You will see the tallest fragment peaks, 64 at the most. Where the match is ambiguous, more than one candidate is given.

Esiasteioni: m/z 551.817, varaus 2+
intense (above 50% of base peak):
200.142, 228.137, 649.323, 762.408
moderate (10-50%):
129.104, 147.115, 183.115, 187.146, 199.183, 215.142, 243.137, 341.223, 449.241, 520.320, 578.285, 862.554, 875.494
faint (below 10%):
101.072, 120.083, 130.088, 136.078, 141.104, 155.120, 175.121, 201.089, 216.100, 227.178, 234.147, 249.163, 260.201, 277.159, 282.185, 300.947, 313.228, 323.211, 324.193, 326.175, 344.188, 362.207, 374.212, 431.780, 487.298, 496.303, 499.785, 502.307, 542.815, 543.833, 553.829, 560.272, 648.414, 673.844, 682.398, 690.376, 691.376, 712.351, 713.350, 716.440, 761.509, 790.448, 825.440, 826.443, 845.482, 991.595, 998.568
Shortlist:
- NLLIAESQSK - 0.99
Monoisotopic mass: 1101.6030 Da; Explained intensity: 67%; Protein: Arginine deiminase family protein (RAK27_03465, A0AAW9K1S5); Position in protein: 140-149; Species: Carnobacterium maltaromaticum; Stretches of unproven order: N1-L2
Peaks accounted for: 147.12 (y1); 234.15 (y2); 362.21 (y3); 449.24 (y4); 578.29 (y5); 649.32 (y6); 762.41 (y7); 875.49 (y8); 228.14 (b2); 341.22 (b3); 129.10 (y1-H2O); 130.09 (y1-NH3); 560.27 (y5-H2O); 323.21 (b3-H2O); 324.19 (b3-NH3); 200.14 (a2); 313.23 (a3); 542.82 (p-H2O++); 199.18 (int LL-CO); 201.09 (int AE); 216.10 (int SQ); 227.18 (int LL); 101.07 (imm(Q))

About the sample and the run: The sample: material: bacterial cells; medium: meat simulation medium; time: exponential growth phase. The sample was digested using trypsin. Setup: Q Exactive HF-X, HCD.